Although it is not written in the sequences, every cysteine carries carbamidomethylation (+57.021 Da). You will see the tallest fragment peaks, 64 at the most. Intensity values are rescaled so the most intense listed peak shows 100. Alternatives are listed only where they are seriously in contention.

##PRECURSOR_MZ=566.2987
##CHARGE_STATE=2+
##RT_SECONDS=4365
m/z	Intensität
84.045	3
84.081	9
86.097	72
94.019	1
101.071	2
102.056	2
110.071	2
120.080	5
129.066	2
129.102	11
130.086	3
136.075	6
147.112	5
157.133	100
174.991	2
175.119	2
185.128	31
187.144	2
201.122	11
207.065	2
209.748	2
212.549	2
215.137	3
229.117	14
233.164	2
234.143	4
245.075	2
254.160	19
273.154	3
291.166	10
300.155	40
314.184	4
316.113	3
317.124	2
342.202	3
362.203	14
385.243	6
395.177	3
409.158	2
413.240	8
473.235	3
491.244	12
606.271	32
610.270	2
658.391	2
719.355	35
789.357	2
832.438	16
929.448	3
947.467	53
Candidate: AIDLIDEAGSK
Est. probability: 85%
Alternatives: AIDLLDEAGSK, probability 15%
Mass alone cannot separate the I and L versions.
PTMs: none; Molecular formula: C48H82N12O19; Precursor error: +0.8 ppm; Share of listed intensity explained: 89%; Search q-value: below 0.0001; Residues whose order the peaks leave open: A1-I2
Marked peaks for the first candidate: imm E-H2O at 84.045 | imm K-NH3 at 84.081 | imm L/I at 86.097 | int. AG-CO at 101.071 | imm E at 102.056 | int. AG at 129.066 | y1-H2O at 129.102 | y1-NH3 at 130.086 | y1 at 147.112 | a2 at 157.133 | b2 at 185.128 | int. ID-CO at 201.122 | int. ID at 229.117 | y2 at 234.143 | int. DE at 245.075 | y3-H2O at 273.154 | y3 at 291.166 | b3 at 300.155 | int. DEA at 316.113 | int. IDL at 342.202 | y4 at 362.203 | a4 at 385.243 | b4 at 413.240 | y5-H2O at 473.235 | y5 at 491.244 | y6 at 606.271 | y7 at 719.355 | y8 at 832.438 | y9-H2O at 929.448 | y9 at 947.467

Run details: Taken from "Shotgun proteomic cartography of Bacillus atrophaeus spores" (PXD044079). Sample species: Bacillus atrophaeus ATCC 9372. Sample conditions: strain: ATCC 9372; material: spores; extract: SDS-PAGE single band, trypsin digest. Enzyme used for proteolysis: trypsin. Which instrument? Q Exactive HF.